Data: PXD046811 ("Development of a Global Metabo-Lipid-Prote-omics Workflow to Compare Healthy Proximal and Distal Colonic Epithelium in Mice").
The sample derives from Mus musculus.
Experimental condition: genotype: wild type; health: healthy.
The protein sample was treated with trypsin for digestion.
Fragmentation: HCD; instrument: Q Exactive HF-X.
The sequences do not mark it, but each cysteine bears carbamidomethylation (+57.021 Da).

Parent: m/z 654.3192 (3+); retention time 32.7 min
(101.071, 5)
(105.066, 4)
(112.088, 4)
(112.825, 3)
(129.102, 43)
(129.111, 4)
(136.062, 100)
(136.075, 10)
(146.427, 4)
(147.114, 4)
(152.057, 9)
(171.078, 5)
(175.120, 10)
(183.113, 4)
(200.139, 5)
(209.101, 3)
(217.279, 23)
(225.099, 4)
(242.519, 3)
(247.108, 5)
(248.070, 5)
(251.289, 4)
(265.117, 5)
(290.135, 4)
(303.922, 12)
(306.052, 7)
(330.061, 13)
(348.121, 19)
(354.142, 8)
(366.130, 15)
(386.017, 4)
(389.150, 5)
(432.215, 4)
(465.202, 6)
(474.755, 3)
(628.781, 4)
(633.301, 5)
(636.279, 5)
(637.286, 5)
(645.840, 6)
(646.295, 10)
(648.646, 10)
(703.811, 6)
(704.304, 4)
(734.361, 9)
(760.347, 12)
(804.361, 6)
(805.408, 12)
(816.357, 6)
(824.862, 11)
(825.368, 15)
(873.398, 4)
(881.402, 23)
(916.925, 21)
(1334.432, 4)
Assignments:
175.120	y1
432.215	y3
646.295	y10^2+
703.811	y11^2+
760.347	y12^2+
824.862	y13^2+
881.402	y14^2+
916.925	y15^2+
200.139	b2
637.286	y10-H2O^2+
816.357	y13-NH3^2+
183.113	b2-NH3
648.646	prec-NH3^3+
101.071	immonium Q
112.088	immonium R-NH3
825.368	y13^2+ isotope
Peptide matches:
1. KAIEIDEQQGCKEQER (almost certain)
Molecular formula: C79H133N25O31S | Share of listed intensity explained: 28% | Backbone bonds with an ion: 8 of 15 | Source protein: FGFR1 oncogene partner 2 homolog (Fgfr1op2, Q9CRA9) | Position in protein: 188-203 | Organism: Mus musculus | Order taken from the database: E7-E13, Q14-E15